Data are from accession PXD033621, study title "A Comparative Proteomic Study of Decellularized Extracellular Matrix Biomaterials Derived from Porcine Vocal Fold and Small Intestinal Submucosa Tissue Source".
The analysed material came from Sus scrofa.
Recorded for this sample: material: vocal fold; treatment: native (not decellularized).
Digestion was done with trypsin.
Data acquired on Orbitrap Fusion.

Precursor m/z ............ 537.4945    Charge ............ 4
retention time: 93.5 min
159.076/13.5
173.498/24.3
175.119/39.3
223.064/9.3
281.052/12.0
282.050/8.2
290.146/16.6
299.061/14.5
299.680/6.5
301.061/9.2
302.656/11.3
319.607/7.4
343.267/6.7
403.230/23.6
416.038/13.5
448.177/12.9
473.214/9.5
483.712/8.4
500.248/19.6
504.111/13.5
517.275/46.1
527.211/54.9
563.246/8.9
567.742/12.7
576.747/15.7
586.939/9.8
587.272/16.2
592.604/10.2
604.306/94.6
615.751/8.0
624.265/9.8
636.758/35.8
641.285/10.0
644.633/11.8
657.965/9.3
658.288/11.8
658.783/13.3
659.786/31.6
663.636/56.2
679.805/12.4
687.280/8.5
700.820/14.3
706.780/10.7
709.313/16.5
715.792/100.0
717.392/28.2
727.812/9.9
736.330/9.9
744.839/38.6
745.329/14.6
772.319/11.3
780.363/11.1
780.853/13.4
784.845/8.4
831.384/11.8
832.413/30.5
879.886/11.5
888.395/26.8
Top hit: GTGGVDTAAVADVYDISNIDR, carrying a calcium ion in place of two protons (+37.947 Da) at an undetermined site
Certainty: very likely, 90%
Close rivals: nothing close
Precursor neutral mass: 2145.949 Da
Peaks accounted for: 604.306 -> y5; 517.275 -> y4; 175.119 -> y1; 744.839 -> y13++; 659.786 -> y11++; 832.413 -> y7; 717.392 -> y6; 888.395 -> y16++; 403.230 -> y3; 500.248 -> y4-NH3; 290.146 -> y2; 709.313 -> y12++; 587.272 -> y5-NH3; 159.076 -> b2; 879.886 -> y16-NH3++; 302.656 -> y5++; 780.363 -> y14++; 641.285 -> b8-H2O; 736.330 -> y13-NH3++; 624.265 -> y10++; 615.751 -> y10-NH3++